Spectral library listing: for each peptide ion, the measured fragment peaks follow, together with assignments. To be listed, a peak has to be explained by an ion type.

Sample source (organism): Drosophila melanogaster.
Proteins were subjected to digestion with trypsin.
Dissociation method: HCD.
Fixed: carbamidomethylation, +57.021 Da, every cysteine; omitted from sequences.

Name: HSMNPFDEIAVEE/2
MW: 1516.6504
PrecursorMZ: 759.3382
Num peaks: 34
102.056 14 immonium E
104.054 9 immonium M
110.072 18 immonium H
120.081 58 immonium F
130.050 13 y1-H2O
143.119 16 internal-AV-CO
148.061 17 y1
171.113 20 internal-AV
201.124 19 internal-VE-CO
225.099 6 b2
229.119 29 internal-VE
245.078 14 internal-DE
259.093 93 y2-H2O
263.104 9 internal-FD
277.104 26 y2
300.156 8 internal-AVE
360.156 7 internal-PFD
376.173 8 y3
415.170 7 b7(2+)
470.183 34 b4
479.691 16 b8(2+)
489.200 7 internal-PFDE
536.233 9 b9(2+)
714.305 19 b6
829.335 31 b7
940.365 6 b8-H2O
958.376 100 b8
1043.464 7 a9
1053.442 5 b9-H2O
1071.461 31 b9
1124.485 7 b10-H2O
1125.483 8 b10-H2O 13C
1142.497 67 b10
1241.561 20 b11
ID confidence: confident, 99%

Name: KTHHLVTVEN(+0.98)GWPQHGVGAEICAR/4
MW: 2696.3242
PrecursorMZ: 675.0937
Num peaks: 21
110.072 74 immonium H
159.092 54 immonium W
175.120 54 y1
309.181 21 b5(2+)
358.715 24 b6(2+)
400.235 32 b7-H2O(2+)
519.274 28 y4
535.266 39 y10(2+)
617.358 30 b5
647.824 73 y12(2+)
648.325 76 y12(2+) 13C
716.425 23 b6
769.373 25 y14(2+)
776.373 68 y7
826.886 48 y15(2+)
875.443 25 y8
891.413 37 y16(2+)
932.467 100 y9
961.481 46 b17(2+)
1069.525 39 y10
1294.634 42 y12
ID confidence: confident, 98%

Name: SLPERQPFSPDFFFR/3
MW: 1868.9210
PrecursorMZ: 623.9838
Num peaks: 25
120.081 47 immonium F
173.129 100 a2
175.120 13 y1
185.093 3 internal-SP
199.108 4 internal-PE-CO
201.124 14 b2
213.088 7 internal-PD
227.103 3 internal-PE
305.162 3 y2-NH3
322.188 4 y2
383.205 10 internal-PER
414.706 5 y6(2+)
469.256 4 y3
511.264 11 internal-PERQ
616.325 36 y4
731.354 17 y5
755.384 8 internal-PERQPF
826.902 4 y13-NH3(2+)
828.406 38 y6
835.414 31 y13(2+)
835.914 38 y13(2+) 13C
915.438 16 y7
1024.514 3 b9-H2O
1159.557 8 y9
1287.618 4 y10
ID confidence: confident, 99%

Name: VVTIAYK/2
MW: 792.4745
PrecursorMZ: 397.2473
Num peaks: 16
129.103 33 y1-H2O
130.087 12 y1-NH3
136.076 28 immonium Y
147.113 27 y1
171.150 100 a2
199.145 27 b2
286.177 29 internal-TIA
292.166 6 y2-H2O
310.177 37 y2
381.214 41 y3
385.246 4 internal-VTIA
449.240 4 internal-TIAY
494.299 11 y4
595.347 80 y5
676.405 6 y6-H2O
694.416 23 y6
ID confidence: confident, 99%